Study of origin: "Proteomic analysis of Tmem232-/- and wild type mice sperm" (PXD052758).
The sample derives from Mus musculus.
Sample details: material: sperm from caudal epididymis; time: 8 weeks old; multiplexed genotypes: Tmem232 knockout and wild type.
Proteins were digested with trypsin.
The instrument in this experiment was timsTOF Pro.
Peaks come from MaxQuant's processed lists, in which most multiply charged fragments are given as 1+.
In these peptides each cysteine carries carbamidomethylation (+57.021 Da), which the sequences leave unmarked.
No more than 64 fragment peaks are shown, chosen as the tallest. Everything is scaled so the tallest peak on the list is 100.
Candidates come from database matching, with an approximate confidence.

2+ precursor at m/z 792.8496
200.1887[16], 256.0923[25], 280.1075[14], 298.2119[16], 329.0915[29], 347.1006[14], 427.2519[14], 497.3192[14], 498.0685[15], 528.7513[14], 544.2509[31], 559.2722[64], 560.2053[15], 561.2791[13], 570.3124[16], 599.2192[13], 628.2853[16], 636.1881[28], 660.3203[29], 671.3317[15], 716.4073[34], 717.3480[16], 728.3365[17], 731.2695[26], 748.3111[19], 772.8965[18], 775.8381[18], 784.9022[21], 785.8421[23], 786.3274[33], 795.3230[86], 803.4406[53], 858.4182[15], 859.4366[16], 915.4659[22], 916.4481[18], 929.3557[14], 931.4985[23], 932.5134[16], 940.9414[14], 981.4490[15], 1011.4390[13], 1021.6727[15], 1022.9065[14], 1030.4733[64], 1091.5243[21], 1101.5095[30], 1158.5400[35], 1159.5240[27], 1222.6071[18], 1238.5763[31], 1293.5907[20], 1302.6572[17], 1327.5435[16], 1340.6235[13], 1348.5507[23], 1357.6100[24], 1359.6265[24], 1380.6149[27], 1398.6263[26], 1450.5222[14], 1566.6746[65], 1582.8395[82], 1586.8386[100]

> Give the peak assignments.
716.4073 is y6; 803.4406 is y7; 931.4985 is y8; 1091.5243 is y9; 1398.6263 is y11; 728.3365 is y12^2+; 347.1006 is b3; 1380.6149 is y11-H2O; 329.0915 is b3-H2O; 636.1881 is b5-H2O

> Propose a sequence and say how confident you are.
{"EGCFCQSGYVLHK": "99%"}

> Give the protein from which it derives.
Zonadhesin (Zan, E9PWQ7), residues 4705 to 4717.